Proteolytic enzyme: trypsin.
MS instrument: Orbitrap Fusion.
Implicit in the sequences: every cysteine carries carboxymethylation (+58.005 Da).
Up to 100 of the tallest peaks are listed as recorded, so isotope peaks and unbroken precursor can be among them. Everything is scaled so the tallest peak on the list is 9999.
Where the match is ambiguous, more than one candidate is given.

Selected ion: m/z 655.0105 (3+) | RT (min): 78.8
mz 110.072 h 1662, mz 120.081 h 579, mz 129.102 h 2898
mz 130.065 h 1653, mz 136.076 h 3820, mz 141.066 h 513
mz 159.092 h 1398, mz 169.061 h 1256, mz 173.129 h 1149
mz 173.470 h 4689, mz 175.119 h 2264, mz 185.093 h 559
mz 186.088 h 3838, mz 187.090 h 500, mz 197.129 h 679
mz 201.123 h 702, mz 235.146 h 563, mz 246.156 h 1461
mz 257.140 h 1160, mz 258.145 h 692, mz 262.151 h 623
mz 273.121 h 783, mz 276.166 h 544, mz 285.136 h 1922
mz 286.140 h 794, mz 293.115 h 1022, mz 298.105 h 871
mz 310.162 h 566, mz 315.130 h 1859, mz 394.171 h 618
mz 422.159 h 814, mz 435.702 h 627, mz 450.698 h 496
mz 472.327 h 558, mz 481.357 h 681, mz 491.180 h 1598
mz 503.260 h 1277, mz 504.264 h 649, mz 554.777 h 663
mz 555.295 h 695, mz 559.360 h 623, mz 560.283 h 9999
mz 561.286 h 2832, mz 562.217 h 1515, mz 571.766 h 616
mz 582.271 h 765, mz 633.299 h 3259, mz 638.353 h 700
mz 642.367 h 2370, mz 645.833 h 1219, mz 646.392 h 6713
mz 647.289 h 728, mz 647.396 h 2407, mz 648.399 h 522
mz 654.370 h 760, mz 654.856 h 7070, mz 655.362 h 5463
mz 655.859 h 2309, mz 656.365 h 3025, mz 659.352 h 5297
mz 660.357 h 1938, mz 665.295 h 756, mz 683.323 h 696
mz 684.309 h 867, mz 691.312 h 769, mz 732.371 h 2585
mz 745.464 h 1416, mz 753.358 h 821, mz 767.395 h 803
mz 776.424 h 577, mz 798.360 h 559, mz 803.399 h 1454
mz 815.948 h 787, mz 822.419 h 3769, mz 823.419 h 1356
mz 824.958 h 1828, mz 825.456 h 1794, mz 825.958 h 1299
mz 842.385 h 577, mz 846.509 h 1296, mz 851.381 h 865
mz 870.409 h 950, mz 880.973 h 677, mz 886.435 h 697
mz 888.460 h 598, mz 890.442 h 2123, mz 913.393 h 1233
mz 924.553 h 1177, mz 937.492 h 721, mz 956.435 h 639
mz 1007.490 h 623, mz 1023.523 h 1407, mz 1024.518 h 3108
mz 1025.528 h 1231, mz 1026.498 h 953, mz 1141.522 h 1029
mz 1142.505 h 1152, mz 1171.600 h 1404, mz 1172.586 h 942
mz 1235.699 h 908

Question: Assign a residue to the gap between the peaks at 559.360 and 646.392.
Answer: Taking the difference yields 87.032, in agreement with serine (S), residue mass 87.032.

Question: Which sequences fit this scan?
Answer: ANEPVKTETM(+15.99)TVSSLAIR
Match probability: 99%
Next best: -

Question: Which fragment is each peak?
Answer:
ion	m/z
y6	646.392
b2	186.088
int. PVKTET	656.365
y6 M+1	647.396
y1	175.119
b3	315.130
y15 2+	824.958
y15 2+ M+1	825.456
y7	745.464
y15 2+ M+2	825.958
y8	846.509
b2-NH3	169.061
b3-NH3	298.105
y15-H2O 2+	815.948
y17-H2O 2+	937.492
b17-NH3 2+	886.435
y16-NH3 2+	880.973
y5	559.360
b4-H2O	394.171
y14 2+	776.424
y4	472.327
y6 M+2	648.399
b2 M+1	187.090
Apparently also in the isolation window: NAHSATTWSGQYVGGAEAR (3+), giving y2 246.156, y5 503.260, y6 560.283, b6 582.271, y7 659.352, y8 822.419, y10 1007.490